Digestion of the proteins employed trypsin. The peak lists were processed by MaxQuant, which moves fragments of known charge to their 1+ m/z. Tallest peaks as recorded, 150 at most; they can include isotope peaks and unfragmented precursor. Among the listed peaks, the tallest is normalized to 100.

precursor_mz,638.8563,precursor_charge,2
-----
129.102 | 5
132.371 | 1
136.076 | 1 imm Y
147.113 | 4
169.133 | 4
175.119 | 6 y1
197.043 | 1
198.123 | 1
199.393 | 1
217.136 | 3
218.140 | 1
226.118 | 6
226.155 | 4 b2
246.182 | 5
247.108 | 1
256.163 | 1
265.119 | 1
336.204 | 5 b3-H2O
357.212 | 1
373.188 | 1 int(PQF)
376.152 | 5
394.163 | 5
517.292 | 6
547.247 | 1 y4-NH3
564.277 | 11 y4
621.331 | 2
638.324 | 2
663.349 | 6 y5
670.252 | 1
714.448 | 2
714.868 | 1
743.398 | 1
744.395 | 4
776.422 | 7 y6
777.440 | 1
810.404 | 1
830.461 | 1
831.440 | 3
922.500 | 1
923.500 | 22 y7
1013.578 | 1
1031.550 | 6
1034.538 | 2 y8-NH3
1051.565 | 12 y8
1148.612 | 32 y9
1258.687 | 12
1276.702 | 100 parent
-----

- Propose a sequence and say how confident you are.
  KPQFIVPYER (prob. 99%)

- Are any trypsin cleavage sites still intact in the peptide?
  The peptide contains none.

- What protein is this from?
  Transport and Golgi organization protein 1 isoform X1 (LOC113497733, A0A7E5VY16, Trichoplusia ni), residues 99 to 108.